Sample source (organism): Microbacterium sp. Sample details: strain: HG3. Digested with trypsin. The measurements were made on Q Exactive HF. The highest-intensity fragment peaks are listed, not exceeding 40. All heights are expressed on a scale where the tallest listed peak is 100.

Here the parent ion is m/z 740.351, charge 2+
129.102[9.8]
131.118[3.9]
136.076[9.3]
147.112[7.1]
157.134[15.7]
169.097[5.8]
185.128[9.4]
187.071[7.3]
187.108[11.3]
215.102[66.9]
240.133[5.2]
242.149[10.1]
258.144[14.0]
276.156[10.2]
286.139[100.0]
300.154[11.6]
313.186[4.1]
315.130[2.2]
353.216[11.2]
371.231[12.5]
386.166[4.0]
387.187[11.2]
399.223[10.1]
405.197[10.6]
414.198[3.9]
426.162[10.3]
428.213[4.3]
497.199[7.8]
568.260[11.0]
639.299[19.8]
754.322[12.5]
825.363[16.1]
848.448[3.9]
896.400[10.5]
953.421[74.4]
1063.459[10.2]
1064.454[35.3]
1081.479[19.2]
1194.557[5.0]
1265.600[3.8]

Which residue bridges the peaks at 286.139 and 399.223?
The gap comes to 113.084. The residue that fits is leucine or isoleucine (L/I), residue mass 113.084.

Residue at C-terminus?
That is lysine (K).

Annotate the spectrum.
129.10 y1-H2O
136.08 imm Y
147.11 y1
157.13 int AL-CO
185.13 int AL
187.07 int DA
187.11 a2
215.10 b2
242.15 int LQ
258.14 a3
276.16 y2
286.14 b3
300.15 int DAL
313.19 int ALQ
315.13 int GAAD
371.23 a4
387.19 y3-H2O
399.22 b4
405.20 y3
428.21 int DALQ
568.26 y4
639.30 y5
754.32 y6
825.36 y7
896.40 y8
953.42 y9
1063.46 y10-H2O
1064.45 y10-NH3
1081.48 y10
1194.56 y11
1265.60 y12

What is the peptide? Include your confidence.
VDALQGAADAYEEK [secure, 99%]

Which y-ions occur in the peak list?
y1, y2, y3, y4, y5, y6, y7, y8, y9, y10, y11 and y12.

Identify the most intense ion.
The signal at m/z 286.139 corresponds to b3, namely the first 3 residues (VDA), charge 1+.